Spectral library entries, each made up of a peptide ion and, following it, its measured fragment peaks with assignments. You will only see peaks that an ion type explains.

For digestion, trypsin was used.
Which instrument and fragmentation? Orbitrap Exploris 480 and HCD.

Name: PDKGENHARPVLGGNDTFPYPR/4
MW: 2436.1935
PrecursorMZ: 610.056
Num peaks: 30
102.0552 9 immonium E
110.0714 4 immonium H
120.0810 63 immonium F
136.0759 11 immonium Y
175.1194 4 y1
213.0875 3 b2
255.1449 5 y2-NH3
266.6477 29 y4 2+
272.1719 10 y2
340.1819 5 y5 2+
435.2361 7 y3
514.9305 4 b15 3+
515.2644 5 y4-NH3
532.2886 100 y4
553.2732 21 b16 3+
586.9557 7 b17 3+
601.3083 6 b11 2+
649.3380 4 b12-NH3 2+
657.8502 6 b12 2+
679.3569 19 y5
686.3632 4 b13 2+
714.8708 10 b14 2+
771.8925 10 b15 2+
780.4068 8 y6
829.4075 28 b16 2+
870.9271 25 b17-H2O 2+
879.9320 28 b17 2+
944.4581 3 b18-H2O 2+
953.4653 7 b18 2+
1005.4927 2 b9
Assignment confidence: 0.99

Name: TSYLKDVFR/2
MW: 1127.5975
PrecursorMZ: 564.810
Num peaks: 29
120.0811 55 immonium F
136.0760 92 immonium Y
161.0924 22 a2
171.0770 5 b2-H2O
175.1192 31 y1
189.0872 23 b2
223.1078 7 internal SY-CO
242.1872 6 internal LK
249.1603 11 internal YL-CO
251.1029 6 internal SY
277.1551 5 internal YL
305.1613 9 y2-NH3
322.1873 11 y2
332.6930 6 y5 2+
334.1398 38 b3-H2O
352.1508 23 b3
389.2379 10 y6 2+
421.2572 24 y3
465.2381 5 b4
470.7668 57 y7 2+
514.2841 44 y8 2+
536.2835 47 y4
555.8036 14 precursor-H2O 2+
647.3495 4 y5-NH3
664.3782 100 y5
708.3542 8 b6
777.4633 64 y6
940.5264 41 y7
1027.5524 5 y8
Assignment confidence: 0.99

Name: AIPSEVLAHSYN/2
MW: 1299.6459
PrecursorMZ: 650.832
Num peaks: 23
102.0551 30 immonium E
110.0716 25 immonium H
133.0610 19 y1
136.0760 33 immonium Y
157.1338 80 a2
185.1282 22 b2
296.1248 19 y2
314.1355 20 internal PSE
402.2044 7 y7 2+
413.2028 17 internal PSEV
520.2145 24 y4
549.7648 10 y10-H2O 2+
550.2586 38 y10-NH3 2+
558.7705 100 y10 2+
591.2516 18 y5
597.3280 10 b6
704.3373 22 y6
803.4083 21 y7
932.4484 20 y8
1002.4631 11 y9-NH3
1019.4817 35 y9
1099.5101 9 y10-NH3
1116.5358 38 y10
Assignment confidence: 0.99